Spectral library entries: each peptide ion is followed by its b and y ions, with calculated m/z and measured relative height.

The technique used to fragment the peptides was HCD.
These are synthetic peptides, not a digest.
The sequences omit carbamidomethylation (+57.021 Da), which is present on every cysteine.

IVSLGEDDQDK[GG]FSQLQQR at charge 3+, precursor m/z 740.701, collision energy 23
peak_mz:175.119; height:2; assignment:y1 / peak_mz:213.160; height:18; assignment:b2 / peak_mz:300.192; height:6; assignment:b3 / peak_mz:303.178; height:2; assignment:y2 / peak_mz:413.276; height:1; assignment:b4 / peak_mz:431.236; height:4; assignment:y3 /
peak_mz:544.320; height:4; assignment:y4 / peak_mz:574.812; height:1; assignment:y8++ / peak_mz:672.379; height:3; assignment:y5 / peak_mz:731.346; height:2; assignment:b12++ / peak_mz:753.868; height:2; assignment:y11++ / peak_mz:759.411; height:9; assignment:y6 /
peak_mz:811.382; height:5; assignment:y12++ / peak_mz:875.903; height:5; assignment:y13++ / peak_mz:904.414; height:37; assignment:y14++ / peak_mz:906.479; height:7; assignment:y7 / peak_mz:960.956; height:11; assignment:y15++ / peak_mz:1004.472; height:100; assignment:y16++ /
peak_mz:1054.006; height:7; assignment:y17++ / peak_mz:1148.617; height:2; assignment:y8 / peak_mz:1263.644; height:1; assignment:y9

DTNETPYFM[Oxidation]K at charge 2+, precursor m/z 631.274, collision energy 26
peak_mz:147.113; height:5; assignment:y1 / peak_mz:217.082; height:14; assignment:b2 / peak_mz:294.148; height:10; assignment:y2 / peak_mz:331.125; height:7; assignment:b3 / peak_mz:351.170; height:2; assignment:y5++ / peak_mz:441.217; height:12; assignment:y3 /
peak_mz:460.167; height:16; assignment:b4 / peak_mz:523.237; height:5; assignment:y8++ / peak_mz:561.215; height:13; assignment:b5 / peak_mz:604.280; height:6; assignment:y4 / peak_mz:701.333; height:100; assignment:y5 / peak_mz:802.380; height:48; assignment:y6 /
peak_mz:931.423; height:16; assignment:y7 / peak_mz:1045.466; height:19; assignment:y8

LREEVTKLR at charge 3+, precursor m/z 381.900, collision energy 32
peak_mz:175.119; height:27; assignment:y1 / peak_mz:208.653; height:3; assignment:y3++ / peak_mz:259.176; height:9; assignment:y4++ / peak_mz:264.642; height:6; assignment:b4++ / peak_mz:270.192; height:8; assignment:b2 / peak_mz:288.203; height:42; assignment:y2 /
peak_mz:308.711; height:3; assignment:y5++ / peak_mz:364.701; height:2; assignment:b6++ / peak_mz:399.235; height:12; assignment:b3 / peak_mz:416.298; height:47; assignment:y3 / peak_mz:428.748; height:2; assignment:b7++ / peak_mz:485.290; height:2; assignment:b8++ /
peak_mz:515.804; height:5; assignment:y8++ / peak_mz:517.346; height:65; assignment:y4 / peak_mz:528.278; height:100; assignment:b4 / peak_mz:616.414; height:5; assignment:y5 / peak_mz:627.346; height:20; assignment:b5 / peak_mz:728.394; height:3; assignment:b6

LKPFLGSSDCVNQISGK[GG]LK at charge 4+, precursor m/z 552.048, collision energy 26
peak_mz:147.113; height:5; assignment:y1 / peak_mz:242.186; height:13; assignment:b2 / peak_mz:260.197; height:3; assignment:y2 / peak_mz:300.199; height:2; assignment:b5++ / peak_mz:323.698; height:6; assignment:y5++ / peak_mz:372.226; height:1; assignment:b7++ /
peak_mz:380.240; height:2; assignment:y6++ / peak_mz:473.256; height:3; assignment:b9++ / peak_mz:486.307; height:3; assignment:b4 / peak_mz:501.291; height:5; assignment:y8++ / peak_mz:502.335; height:2; assignment:y3 / peak_mz:550.825; height:2; assignment:y9++ /
peak_mz:553.271; height:8; assignment:b10++ / peak_mz:559.356; height:19; assignment:y4 / peak_mz:599.392; height:3; assignment:b5 / peak_mz:602.805; height:3; assignment:b11++ / peak_mz:630.840; height:5; assignment:y10++ / peak_mz:646.388; height:100; assignment:y5 /
peak_mz:649.332; height:5; assignment:b17+++ / peak_mz:655.335; height:5; assignment:y17+++ / peak_mz:656.413; height:4; assignment:b6 / peak_mz:659.827; height:9; assignment:b12++ / peak_mz:688.354; height:5; assignment:y11++ / peak_mz:698.033; height:2; assignment:y18+++ /
peak_mz:723.856; height:17; assignment:b13++ / peak_mz:731.870; height:6; assignment:y12++ / peak_mz:743.445; height:4; assignment:b7 / peak_mz:759.472; height:19; assignment:y6 / peak_mz:775.386; height:4; assignment:y13++ / peak_mz:803.896; height:8; assignment:y14++ /
peak_mz:860.438; height:3; assignment:y15++ / peak_mz:887.531; height:5; assignment:y7 / peak_mz:945.504; height:2; assignment:b9 / peak_mz:1001.574; height:6; assignment:y8 / peak_mz:1105.535; height:1; assignment:b10 / peak_mz:1204.603; height:1; assignment:b11

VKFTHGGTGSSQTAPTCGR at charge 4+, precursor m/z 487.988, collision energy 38
peak_mz:175.119; height:6; assignment:y1 / peak_mz:228.171; height:5; assignment:b2 / peak_mz:232.140; height:3; assignment:y2 / peak_mz:295.639; height:16; assignment:y5++ / peak_mz:375.239; height:2; assignment:b3 / peak_mz:392.171; height:9; assignment:y3 /
peak_mz:414.722; height:2; assignment:b8++ / peak_mz:443.233; height:3; assignment:b9++ / peak_mz:486.749; height:5; assignment:b10++ / peak_mz:493.219; height:21; assignment:y4 / peak_mz:530.265; height:6; assignment:b11++ / peak_mz:590.271; height:100; assignment:y5 /
peak_mz:592.277; height:5; assignment:b18+++ / peak_mz:594.294; height:3; assignment:b12++ / peak_mz:613.346; height:3; assignment:b5 / peak_mz:640.288; height:2; assignment:y13++ / peak_mz:661.309; height:7; assignment:y6 / peak_mz:762.356; height:6; assignment:y7 /
peak_mz:828.436; height:1; assignment:b8 / peak_mz:885.458; height:3; assignment:b9 / peak_mz:972.490; height:3; assignment:b10 / peak_mz:1059.522; height:2; assignment:b11

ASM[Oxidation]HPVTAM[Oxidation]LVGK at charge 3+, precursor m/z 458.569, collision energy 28
peak_mz:147.113; height:31; assignment:y1 / peak_mz:159.076; height:23; assignment:b2 / peak_mz:204.134; height:36; assignment:y2 / peak_mz:303.203; height:12; assignment:y3 / peak_mz:416.287; height:20; assignment:y4 / peak_mz:443.171; height:7; assignment:b4 /
peak_mz:466.268; height:17; assignment:y9++ / peak_mz:479.710; height:6; assignment:b9++ / peak_mz:534.797; height:23; assignment:y10++ / peak_mz:563.322; height:24; assignment:y5 / peak_mz:608.315; height:37; assignment:y11++ / peak_mz:634.359; height:21; assignment:y6 /
peak_mz:639.292; height:14; assignment:b6 / peak_mz:651.831; height:100; assignment:y12++ / peak_mz:735.407; height:45; assignment:y7 / peak_mz:740.340; height:7; assignment:b7 / peak_mz:811.377; height:9; assignment:b8 / peak_mz:931.528; height:46; assignment:y9 /
peak_mz:958.412; height:7; assignment:b9

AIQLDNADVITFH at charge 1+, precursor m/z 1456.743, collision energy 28
peak_mz:156.077; height:22; assignment:y1 / peak_mz:303.145; height:9; assignment:y2 / peak_mz:313.187; height:17; assignment:b3 / peak_mz:404.193; height:39; assignment:y3 / peak_mz:426.271; height:10; assignment:b4 / peak_mz:517.277; height:56; assignment:y4 /
peak_mz:541.298; height:15; assignment:b5 / peak_mz:616.345; height:51; assignment:y5 / peak_mz:655.341; height:18; assignment:b6 / peak_mz:726.378; height:35; assignment:b7 / peak_mz:731.372; height:42; assignment:y6 / peak_mz:802.409; height:24; assignment:y7 /
peak_mz:841.405; height:58; assignment:b8 / peak_mz:916.452; height:64; assignment:y8 / peak_mz:940.473; height:100; assignment:b9 / peak_mz:1031.479; height:19; assignment:y9 / peak_mz:1053.557; height:60; assignment:b10 / peak_mz:1144.563; height:21; assignment:y10 /
peak_mz:1154.605; height:32; assignment:b11 / peak_mz:1272.622; height:11; assignment:y11 / peak_mz:1301.674; height:27; assignment:b12

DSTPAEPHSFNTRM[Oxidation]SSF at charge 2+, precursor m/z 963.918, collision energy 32
peak_mz:203.066; height:7; assignment:b2 / peak_mz:401.167; height:6; assignment:b4 / peak_mz:472.204; height:11; assignment:b5 / peak_mz:601.246; height:18; assignment:b6 / peak_mz:615.272; height:34; assignment:y10++ / peak_mz:643.287; height:7; assignment:y5 /
peak_mz:663.798; height:85; assignment:y11++ / peak_mz:720.829; height:6; assignment:b13++ / peak_mz:728.320; height:12; assignment:y12++ / peak_mz:744.334; height:8; assignment:y6 / peak_mz:763.838; height:7; assignment:y13++ / peak_mz:812.365; height:100; assignment:y14++ /
peak_mz:835.358; height:13; assignment:b8 / peak_mz:858.377; height:19; assignment:y7 / peak_mz:862.888; height:9; assignment:y15++ / peak_mz:881.378; height:9; assignment:b16++ / peak_mz:906.404; height:7; assignment:y16++ / peak_mz:1005.446; height:17; assignment:y8 /
peak_mz:1092.478; height:42; assignment:y9 / peak_mz:1229.537; height:13; assignment:y10 / peak_mz:1326.590; height:55; assignment:y11

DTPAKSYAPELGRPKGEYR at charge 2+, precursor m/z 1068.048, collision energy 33
peak_mz:175.119; height:11; assignment:y1 / peak_mz:217.082; height:1; assignment:b2 / peak_mz:338.182; height:26; assignment:y2 / peak_mz:385.172; height:3; assignment:b4 / peak_mz:513.267; height:1; assignment:b5 / peak_mz:524.246; height:3; assignment:y4 /
peak_mz:538.304; height:2; assignment:y9++ / peak_mz:600.299; height:4; assignment:b6 / peak_mz:651.352; height:3; assignment:y11++ / peak_mz:686.870; height:4; assignment:y12++ / peak_mz:749.394; height:13; assignment:y6 / peak_mz:763.362; height:2; assignment:b7 /
peak_mz:768.402; height:3; assignment:y13++ / peak_mz:811.918; height:3; assignment:y14++ / peak_mz:834.399; height:3; assignment:b8 / peak_mz:875.965; height:4; assignment:y15++ / peak_mz:911.484; height:2; assignment:y16++ / peak_mz:960.010; height:24; assignment:y17++ /
peak_mz:980.992; height:1; assignment:b18++ / peak_mz:1010.534; height:100; assignment:y18++ / peak_mz:1075.601; height:6; assignment:y9 / peak_mz:1301.696; height:5; assignment:y11 / peak_mz:1386.701; height:1; assignment:b13